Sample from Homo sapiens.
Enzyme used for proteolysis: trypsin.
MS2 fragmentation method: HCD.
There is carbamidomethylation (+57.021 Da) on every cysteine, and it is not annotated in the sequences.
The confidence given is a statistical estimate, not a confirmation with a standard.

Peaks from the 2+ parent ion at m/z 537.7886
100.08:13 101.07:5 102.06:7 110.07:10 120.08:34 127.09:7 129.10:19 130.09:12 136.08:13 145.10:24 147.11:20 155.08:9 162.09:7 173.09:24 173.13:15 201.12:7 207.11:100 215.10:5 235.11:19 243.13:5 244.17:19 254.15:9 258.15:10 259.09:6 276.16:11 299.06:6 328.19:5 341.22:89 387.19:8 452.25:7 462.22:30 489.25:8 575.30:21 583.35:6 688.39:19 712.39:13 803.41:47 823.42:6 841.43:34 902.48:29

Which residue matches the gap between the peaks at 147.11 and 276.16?
For a gap of 129.05, the match is glutamate (E), with residue mass 129.04.

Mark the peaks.
m/z 147.11: y1 +K
m/z 276.16: y2 +E
m/z 462.22: y4 +GE
m/z 575.30: y5 +L
m/z 688.39: y6 +L
m/z 803.41: y7 +N[Deamidated]
m/z 902.48: y8 +V
m/z 173.09: b2 +AT
m/z 387.19: b4 +VN[Deamidated]
m/z 129.10: y1-H2O
m/z 130.09: y1-NH3
m/z 258.15: y2-H2O
m/z 155.08: b2-H2O
m/z 254.15: b3-H2O
m/z 145.10: a2
m/z 244.17: a3
m/z 328.19: internal-VN[Deamidated]L
m/z 102.06: imm. E

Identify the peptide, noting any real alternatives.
{"ATVN[Deamidated]LLGEEK": "99%"}

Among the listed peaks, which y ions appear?
y1, y2, y4, y5, y6, y7 and y8.